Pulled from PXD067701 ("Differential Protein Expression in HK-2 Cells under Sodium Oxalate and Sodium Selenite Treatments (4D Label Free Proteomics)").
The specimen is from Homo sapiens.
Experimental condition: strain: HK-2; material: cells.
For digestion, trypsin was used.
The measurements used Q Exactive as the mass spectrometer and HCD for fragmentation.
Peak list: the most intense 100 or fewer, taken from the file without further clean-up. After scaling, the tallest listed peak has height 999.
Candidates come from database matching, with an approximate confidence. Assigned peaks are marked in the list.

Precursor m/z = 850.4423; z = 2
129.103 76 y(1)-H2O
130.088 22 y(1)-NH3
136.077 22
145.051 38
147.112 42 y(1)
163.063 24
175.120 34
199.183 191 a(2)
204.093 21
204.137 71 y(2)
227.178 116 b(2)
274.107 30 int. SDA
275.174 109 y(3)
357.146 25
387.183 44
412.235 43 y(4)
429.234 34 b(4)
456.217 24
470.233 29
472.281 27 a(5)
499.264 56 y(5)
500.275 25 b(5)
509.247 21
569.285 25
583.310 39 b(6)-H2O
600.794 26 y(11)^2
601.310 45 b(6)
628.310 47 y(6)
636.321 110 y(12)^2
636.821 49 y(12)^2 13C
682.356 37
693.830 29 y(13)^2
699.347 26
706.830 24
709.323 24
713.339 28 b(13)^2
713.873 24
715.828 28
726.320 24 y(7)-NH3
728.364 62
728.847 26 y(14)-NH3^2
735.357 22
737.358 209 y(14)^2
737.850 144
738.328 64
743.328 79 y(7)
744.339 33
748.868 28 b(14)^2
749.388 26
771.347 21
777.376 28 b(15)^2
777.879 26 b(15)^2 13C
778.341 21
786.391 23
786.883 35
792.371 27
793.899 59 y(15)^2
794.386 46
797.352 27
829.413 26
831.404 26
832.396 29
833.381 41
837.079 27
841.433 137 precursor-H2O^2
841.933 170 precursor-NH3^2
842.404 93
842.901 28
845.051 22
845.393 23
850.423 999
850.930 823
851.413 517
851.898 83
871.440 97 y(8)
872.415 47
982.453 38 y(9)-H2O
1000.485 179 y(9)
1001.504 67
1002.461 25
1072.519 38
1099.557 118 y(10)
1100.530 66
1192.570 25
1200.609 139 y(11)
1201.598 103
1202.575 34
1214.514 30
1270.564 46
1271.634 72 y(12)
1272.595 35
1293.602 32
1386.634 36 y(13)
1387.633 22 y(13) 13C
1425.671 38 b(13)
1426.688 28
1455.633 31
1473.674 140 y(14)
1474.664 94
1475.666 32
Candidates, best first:
1. LLSDATVEKDESHAGK (99%)
Chemical formula: C71H118N20O28
Theoretical neutral mass: 1698.8424 Da
Precursor mass error: +16.2 ppm
Intensity explained: 39%